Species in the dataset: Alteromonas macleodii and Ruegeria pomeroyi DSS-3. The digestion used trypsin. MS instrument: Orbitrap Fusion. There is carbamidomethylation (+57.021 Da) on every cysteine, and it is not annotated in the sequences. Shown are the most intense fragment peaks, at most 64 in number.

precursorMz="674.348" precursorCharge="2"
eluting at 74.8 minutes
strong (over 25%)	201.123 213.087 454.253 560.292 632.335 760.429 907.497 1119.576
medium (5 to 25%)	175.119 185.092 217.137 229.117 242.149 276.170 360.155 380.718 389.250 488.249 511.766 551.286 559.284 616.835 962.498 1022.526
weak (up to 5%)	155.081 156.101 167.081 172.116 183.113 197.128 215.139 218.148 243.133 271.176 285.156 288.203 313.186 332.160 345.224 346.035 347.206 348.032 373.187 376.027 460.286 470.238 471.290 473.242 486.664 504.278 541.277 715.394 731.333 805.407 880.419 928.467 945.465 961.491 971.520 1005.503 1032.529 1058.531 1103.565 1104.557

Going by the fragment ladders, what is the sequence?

Charge 2+ and m/z 674.348 put the neutral mass of the precursor at 1346.681 Da.

Reading the y ions from the C-terminus, with water plus a proton (19.018) as the start:
y1 175.119: +156.101 = R
y2 288.203: +113.084 = L/I
y3 389.250: +101.047 = T
y4 504.278: +115.028 = D
y 632.335: +128.057 = tentatively Q, or A + G, order unknown
y 760.429: +128.094 = K
y 907.497: +147.068 = F
y 1022.526: +115.029 = D
y 1119.576: +97.050 = P
Subtracting the last y ion from MH+: 228.11 = tentatively D + L/I, or E + V, or M + P, order unknown

From these steps alone: [228.11]PDFK[128.057]DTLR. Read L as L or I.

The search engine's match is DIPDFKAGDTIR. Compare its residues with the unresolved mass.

228.11 = DI (calculated 228.111)
128.057 = AG (calculated 128.059)
Its calculated mass is 1346.683 Da, and the precursor gives 1346.681.

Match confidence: near certain
Assigned peaks: y1 (175.119) | internal PD-CO (185.092) | internal TI-H2O (197.128) | a2 (201.123) | internal PD (213.087) | internal TI (215.139) | b2 (229.117) | y2-NH3 (271.176) | internal FK (276.170) | y2 (288.203) | internal FKA (347.206) | internal PDF (360.155) | y7 2+ (380.718) | y3 (389.250) | y8 2+ (454.253) | internal IPDF (473.242) | internal PDFK (488.249) | y4 (504.278) | y9 2+ (511.766) | y10-H2O 2+ (551.286) | internal PDFKA (559.284) | y10 2+ (560.292) | y11 2+ (616.835) | y6 (632.335) | y7 (760.429) | y8 (907.497) | y9-NH3 (1005.503) | y9 (1022.526) | y10 (1119.576)